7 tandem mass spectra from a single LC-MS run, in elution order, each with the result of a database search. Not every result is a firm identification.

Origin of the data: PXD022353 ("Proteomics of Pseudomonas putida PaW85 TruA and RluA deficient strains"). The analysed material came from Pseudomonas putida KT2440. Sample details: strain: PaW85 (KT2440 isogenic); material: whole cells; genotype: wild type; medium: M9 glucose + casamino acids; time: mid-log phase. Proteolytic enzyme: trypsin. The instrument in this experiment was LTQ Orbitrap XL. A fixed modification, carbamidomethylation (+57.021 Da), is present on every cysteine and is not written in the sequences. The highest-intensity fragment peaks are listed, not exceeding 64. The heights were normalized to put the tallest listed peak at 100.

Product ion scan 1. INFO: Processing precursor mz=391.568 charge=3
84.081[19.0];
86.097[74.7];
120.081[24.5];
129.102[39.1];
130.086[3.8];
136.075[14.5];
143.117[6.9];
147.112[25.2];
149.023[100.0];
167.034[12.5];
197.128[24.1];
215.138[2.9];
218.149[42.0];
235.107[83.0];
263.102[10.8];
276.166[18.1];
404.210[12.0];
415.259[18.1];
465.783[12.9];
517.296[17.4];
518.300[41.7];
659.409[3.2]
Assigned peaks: no ion series assigned
Sequence: unknown

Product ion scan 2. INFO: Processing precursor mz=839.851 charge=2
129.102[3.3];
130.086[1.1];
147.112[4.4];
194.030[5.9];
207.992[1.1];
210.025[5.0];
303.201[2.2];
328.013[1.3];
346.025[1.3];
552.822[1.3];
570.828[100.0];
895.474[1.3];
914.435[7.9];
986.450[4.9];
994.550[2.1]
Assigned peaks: no ion series assigned
Sequence: unidentified

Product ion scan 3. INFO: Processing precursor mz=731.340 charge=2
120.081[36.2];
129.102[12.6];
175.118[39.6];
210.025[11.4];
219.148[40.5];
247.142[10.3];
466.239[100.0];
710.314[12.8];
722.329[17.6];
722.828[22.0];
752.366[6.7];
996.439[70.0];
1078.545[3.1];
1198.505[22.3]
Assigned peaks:
175.118 → y_1
466.239 → y_4
710.314 → y_6
247.142 → b_2
752.366 → b_6
996.439 → b_8
1198.505 → y_10-NH3
219.148 → a_2
722.329 → parent-H2O++
722.828 → parent-NH3++
120.081 → Imm-F
Sequence: FVSFRDEDGSFR (confidence 85%)
Bond coverage: 4 of 11

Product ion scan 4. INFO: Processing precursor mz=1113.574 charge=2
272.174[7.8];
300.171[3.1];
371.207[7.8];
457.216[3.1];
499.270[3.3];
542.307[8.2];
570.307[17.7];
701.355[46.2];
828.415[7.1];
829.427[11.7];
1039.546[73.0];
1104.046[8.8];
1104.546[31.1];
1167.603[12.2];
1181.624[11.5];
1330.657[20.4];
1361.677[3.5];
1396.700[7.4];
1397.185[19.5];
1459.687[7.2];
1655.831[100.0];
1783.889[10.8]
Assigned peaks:
701.355 → y_7
829.427 → y_8
1039.546 → y_10
1167.603 → y_11
1330.657 → y_12
1655.831 → y_15
828.415 → y_15++
1783.889 → y_17
300.171 → b_2
371.207 → b_3
499.270 → b_5
570.307 → b_6
1396.700 → b_13
272.174 → a_2
542.307 → a_6
1104.046 → parent-H2O++
1104.546 → parent-NH3++
Sequence: WLAAGAPVEYQPIQPSAAEAR at M+1 (confidence 90%)
Bond coverage: 10 of 20

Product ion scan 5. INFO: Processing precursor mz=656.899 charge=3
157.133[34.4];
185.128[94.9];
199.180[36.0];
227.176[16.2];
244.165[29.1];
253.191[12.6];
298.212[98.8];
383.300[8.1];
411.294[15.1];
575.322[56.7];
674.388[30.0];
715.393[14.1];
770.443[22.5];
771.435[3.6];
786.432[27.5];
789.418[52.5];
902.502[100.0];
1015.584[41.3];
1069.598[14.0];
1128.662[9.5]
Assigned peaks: no ion series assigned
Sequence: no reliable match

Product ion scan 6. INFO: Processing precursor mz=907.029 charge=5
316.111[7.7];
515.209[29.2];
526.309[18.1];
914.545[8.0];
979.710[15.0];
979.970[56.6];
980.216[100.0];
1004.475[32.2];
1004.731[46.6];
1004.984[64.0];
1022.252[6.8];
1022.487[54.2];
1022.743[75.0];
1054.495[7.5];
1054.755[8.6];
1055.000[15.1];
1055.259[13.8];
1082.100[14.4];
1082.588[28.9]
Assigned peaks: no ion series assigned
Sequence: no confident match

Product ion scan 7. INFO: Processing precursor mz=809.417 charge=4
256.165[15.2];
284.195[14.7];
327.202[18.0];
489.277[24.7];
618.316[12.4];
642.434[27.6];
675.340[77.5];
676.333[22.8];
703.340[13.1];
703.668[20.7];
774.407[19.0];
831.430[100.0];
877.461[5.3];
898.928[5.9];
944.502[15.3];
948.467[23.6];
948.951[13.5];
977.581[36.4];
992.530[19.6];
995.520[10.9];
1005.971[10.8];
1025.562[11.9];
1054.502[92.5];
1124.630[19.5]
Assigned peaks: no ion series assigned
Sequence: no reliable match